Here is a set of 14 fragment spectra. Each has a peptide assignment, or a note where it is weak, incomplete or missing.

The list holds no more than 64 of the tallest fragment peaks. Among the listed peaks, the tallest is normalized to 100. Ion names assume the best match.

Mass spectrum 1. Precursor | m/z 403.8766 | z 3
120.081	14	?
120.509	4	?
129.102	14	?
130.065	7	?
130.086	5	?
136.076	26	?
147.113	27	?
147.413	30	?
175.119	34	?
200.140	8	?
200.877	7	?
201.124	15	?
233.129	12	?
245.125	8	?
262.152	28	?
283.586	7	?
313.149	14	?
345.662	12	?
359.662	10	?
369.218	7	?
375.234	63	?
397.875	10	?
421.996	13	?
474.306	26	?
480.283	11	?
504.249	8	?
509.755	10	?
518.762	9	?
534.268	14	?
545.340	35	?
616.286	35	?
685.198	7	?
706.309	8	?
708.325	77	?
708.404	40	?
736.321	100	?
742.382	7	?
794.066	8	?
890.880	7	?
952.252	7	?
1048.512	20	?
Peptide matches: none found

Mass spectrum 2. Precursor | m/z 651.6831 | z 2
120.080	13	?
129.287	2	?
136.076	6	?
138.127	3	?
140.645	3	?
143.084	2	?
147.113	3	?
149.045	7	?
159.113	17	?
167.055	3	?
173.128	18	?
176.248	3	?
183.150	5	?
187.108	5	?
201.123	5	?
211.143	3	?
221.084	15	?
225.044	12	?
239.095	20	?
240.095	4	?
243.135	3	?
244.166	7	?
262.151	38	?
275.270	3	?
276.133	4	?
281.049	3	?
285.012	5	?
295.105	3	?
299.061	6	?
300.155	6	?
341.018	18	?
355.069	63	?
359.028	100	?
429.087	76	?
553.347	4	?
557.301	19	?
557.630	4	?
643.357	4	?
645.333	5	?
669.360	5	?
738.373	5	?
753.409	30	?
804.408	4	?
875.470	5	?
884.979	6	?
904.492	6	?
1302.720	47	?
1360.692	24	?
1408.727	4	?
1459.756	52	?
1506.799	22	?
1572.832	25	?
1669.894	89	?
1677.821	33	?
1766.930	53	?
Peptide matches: unassigned

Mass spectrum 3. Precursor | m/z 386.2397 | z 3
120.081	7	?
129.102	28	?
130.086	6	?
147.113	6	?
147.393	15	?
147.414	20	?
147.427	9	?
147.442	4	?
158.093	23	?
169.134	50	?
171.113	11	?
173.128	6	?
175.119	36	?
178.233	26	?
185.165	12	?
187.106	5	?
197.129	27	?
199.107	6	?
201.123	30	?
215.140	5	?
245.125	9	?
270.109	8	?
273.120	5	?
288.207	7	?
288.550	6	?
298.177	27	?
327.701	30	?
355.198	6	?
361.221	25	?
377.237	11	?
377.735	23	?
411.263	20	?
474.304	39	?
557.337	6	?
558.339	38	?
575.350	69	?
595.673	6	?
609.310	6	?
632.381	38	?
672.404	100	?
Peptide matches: no peptide assigned

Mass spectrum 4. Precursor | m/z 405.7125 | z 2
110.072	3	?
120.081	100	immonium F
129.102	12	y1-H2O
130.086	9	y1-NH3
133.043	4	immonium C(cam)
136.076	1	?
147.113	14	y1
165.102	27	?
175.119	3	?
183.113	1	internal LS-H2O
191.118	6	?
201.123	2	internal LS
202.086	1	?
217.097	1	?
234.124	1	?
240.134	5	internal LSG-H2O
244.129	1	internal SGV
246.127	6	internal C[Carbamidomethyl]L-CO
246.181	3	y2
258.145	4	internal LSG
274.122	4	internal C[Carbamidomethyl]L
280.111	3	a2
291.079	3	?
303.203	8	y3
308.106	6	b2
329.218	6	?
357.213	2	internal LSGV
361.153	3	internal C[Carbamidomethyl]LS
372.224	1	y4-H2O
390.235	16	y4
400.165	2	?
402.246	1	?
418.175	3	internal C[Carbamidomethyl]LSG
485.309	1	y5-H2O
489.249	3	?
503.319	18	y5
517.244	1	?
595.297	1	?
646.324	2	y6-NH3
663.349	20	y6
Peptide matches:
1. FC[Carbamidomethyl]LSGVK, 98%
Calculated monoisotopic mass: 809.4106 Da
Residues the ladder does not order: none

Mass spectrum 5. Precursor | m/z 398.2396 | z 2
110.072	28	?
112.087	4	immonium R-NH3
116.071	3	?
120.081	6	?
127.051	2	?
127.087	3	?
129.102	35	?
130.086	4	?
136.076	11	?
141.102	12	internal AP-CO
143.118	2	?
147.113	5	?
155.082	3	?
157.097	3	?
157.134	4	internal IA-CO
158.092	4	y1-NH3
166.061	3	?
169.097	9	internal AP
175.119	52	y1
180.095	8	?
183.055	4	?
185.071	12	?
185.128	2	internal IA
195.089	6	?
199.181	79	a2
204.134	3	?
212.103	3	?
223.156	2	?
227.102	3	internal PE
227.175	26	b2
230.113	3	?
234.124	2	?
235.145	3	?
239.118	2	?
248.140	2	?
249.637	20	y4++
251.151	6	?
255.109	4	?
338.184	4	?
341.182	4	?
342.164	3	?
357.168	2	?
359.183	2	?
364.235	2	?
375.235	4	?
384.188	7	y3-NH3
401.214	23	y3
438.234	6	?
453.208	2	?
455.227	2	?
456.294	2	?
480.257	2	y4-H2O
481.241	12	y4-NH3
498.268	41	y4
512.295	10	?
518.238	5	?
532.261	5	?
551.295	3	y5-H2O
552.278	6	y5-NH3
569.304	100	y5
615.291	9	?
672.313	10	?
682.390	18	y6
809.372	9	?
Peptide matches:
1. IIAPPER, 85%
Calculated monoisotopic mass: 794.4650 Da
Residues the ladder does not order: P5-E6

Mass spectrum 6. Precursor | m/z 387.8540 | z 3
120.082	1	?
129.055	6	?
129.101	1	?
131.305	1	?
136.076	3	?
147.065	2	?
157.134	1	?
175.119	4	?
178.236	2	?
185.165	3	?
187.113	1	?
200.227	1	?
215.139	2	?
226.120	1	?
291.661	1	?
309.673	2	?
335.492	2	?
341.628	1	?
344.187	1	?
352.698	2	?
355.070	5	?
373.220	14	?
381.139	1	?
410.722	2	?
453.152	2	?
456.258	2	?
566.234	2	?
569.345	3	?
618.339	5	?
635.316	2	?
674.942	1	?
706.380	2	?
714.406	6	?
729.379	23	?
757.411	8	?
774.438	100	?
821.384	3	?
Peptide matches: no peptide assigned

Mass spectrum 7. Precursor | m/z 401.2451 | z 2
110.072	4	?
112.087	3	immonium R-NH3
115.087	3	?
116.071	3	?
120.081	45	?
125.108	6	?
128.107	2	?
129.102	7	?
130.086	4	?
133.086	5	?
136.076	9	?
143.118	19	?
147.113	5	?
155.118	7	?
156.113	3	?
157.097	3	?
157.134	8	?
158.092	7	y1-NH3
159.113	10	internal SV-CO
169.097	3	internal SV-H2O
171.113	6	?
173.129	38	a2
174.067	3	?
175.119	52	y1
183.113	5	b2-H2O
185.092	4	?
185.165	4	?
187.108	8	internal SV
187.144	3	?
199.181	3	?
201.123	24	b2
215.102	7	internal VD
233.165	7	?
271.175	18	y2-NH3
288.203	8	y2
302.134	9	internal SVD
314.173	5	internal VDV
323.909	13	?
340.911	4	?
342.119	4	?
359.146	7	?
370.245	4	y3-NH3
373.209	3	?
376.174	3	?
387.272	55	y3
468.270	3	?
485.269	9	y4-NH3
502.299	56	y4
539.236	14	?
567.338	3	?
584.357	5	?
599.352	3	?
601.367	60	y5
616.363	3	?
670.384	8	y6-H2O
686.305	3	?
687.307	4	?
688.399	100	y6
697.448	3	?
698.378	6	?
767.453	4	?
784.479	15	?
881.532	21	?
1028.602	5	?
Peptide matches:
1. LSVDVIR, 98%
Calculated monoisotopic mass: 800.4756 Da
Residues the ladder does not order: none

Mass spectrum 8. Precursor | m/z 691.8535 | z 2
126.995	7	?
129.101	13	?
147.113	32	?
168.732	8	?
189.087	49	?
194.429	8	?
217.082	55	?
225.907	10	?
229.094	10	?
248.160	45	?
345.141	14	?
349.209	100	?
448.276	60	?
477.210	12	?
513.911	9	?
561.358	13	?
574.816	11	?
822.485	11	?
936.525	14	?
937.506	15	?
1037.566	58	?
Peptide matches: not identified

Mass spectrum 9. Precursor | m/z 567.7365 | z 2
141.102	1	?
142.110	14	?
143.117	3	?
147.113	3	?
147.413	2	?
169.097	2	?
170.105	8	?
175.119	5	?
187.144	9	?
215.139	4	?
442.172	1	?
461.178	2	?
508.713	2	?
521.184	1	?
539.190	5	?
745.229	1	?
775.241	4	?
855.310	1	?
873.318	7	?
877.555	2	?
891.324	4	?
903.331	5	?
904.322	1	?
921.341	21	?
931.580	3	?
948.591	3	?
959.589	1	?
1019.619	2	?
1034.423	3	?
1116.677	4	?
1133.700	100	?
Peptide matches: no confident match

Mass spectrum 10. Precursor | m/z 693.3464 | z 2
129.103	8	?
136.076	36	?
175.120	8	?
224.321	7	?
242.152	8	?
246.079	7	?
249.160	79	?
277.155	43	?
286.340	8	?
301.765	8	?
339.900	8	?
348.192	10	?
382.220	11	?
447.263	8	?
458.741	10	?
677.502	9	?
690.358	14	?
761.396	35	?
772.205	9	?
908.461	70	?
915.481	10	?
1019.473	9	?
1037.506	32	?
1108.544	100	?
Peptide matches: unknown

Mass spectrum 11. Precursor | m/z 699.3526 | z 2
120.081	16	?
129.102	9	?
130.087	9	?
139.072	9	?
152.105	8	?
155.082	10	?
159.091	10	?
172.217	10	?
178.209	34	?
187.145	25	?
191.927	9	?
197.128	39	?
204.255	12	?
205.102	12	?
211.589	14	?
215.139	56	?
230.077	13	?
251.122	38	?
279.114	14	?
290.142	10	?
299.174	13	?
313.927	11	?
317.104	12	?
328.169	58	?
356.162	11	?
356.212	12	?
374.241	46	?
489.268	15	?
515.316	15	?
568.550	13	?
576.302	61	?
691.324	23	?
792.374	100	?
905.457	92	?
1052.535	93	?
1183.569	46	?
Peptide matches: unidentified

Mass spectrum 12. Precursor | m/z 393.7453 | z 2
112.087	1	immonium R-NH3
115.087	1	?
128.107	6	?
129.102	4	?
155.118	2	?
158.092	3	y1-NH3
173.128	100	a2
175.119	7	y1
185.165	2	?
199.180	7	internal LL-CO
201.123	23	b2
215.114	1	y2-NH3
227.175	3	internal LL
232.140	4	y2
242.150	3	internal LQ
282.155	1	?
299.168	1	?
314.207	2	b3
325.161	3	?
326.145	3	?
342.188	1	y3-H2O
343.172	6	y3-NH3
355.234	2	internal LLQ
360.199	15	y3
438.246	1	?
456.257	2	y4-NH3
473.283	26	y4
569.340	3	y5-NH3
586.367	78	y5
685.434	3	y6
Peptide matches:
1. TVLLQGR, 95%
Calculated monoisotopic mass: 785.4759 Da
Residues the ladder does not order: none

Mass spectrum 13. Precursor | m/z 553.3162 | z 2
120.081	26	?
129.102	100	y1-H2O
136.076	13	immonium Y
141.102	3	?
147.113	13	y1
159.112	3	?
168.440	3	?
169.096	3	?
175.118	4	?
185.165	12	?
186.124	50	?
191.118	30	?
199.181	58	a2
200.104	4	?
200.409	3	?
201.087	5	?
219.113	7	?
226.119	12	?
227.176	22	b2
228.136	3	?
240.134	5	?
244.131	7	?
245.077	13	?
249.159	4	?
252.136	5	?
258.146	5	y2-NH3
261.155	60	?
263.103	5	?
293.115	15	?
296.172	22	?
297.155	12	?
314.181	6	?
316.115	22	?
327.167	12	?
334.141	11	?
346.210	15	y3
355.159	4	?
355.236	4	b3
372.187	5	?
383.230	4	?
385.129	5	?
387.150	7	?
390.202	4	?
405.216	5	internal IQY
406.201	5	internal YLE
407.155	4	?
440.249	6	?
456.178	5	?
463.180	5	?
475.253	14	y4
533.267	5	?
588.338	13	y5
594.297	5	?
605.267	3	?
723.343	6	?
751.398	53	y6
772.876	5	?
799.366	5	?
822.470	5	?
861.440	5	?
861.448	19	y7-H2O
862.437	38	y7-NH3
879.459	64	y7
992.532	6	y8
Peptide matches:
1. IIQYLEAQK, 99%
Calculated monoisotopic mass: 1104.6179 Da
Residues the ladder does not order: A7-Q8

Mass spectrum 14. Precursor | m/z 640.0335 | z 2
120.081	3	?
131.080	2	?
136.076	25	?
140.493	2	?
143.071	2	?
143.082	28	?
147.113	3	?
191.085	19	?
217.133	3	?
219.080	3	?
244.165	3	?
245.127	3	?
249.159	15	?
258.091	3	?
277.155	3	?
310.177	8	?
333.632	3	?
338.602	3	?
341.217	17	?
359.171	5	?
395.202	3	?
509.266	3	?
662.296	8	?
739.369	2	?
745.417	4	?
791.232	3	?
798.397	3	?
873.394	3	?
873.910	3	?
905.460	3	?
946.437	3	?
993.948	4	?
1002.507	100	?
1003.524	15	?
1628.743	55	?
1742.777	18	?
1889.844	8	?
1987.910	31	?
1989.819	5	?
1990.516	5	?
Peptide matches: none found

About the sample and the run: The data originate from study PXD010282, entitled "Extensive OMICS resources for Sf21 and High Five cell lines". Organisms in this study: Spodoptera frugiperda and Trichoplusia ni. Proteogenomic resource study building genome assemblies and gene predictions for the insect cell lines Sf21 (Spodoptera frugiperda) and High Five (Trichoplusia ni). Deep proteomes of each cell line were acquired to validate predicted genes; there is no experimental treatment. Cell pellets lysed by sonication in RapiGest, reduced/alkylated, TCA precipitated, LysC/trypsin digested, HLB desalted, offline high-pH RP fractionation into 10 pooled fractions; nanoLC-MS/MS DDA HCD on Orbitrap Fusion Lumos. Enzyme used for proteolysis: trypsin. Processing: isotope clusters collapsed and converted to charge 1; other peaks left as measured.